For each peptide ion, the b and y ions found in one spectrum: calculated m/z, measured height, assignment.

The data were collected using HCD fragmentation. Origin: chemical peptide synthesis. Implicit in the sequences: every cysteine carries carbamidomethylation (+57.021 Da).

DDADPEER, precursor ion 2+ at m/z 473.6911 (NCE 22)
* 175.119[4] = y1
* 231.061[53] = b2
* 265.632[14] = y4 2+
* 302.098[25] = b3
* 358.664[3] = y6 2+
* 417.125[34] = b4
* 530.257[100] = y4
* 645.284[39] = y5
* 716.321[44] = y6

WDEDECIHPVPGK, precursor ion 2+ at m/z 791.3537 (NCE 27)
* 147.113[4] = y1
* 204.134[6] = y2
* 301.187[100] = y3
* 302.114[10] = b2
* 400.255[5] = y4
* 431.156[4] = b3
* 497.308[31] = y5
* 546.183[4] = b4
* 576.279[2] = y10 2+
* 634.367[17] = y6
* 640.801[15] = y11 2+
* 675.226[3] = b5
* 698.314[11] = y12 2+
* 747.451[3] = y7
* 835.256[3] = b6
* 907.482[9] = y8
* 948.340[4] = b7
* 1036.524[9] = y9
* 1085.399[24] = b8
* 1151.551[10] = y10
* 1182.452[4] = b9
* 1280.594[11] = y11
* 1281.521[43] = b10
* 1395.621[7] = y12
* 1435.595[2] = b12

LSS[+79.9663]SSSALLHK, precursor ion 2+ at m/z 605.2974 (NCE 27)
* 147.113[55] = y1
* 201.123[91] = b2
* 284.172[81] = y2
* 368.122[26] = b3
* 397.256[57] = y3
* 421.740[7] = y8 2+
* 505.239[55] = y9 2+
* 510.340[34] = y4
* 548.755[61] = y10 2+
* 581.377[38] = y5
* 668.409[77] = y6
* 755.441[69] = y7
* 842.473[100] = y8
* 1009.471[67] = y9
* 1063.482[19] = b10
* 1096.503[25] = y10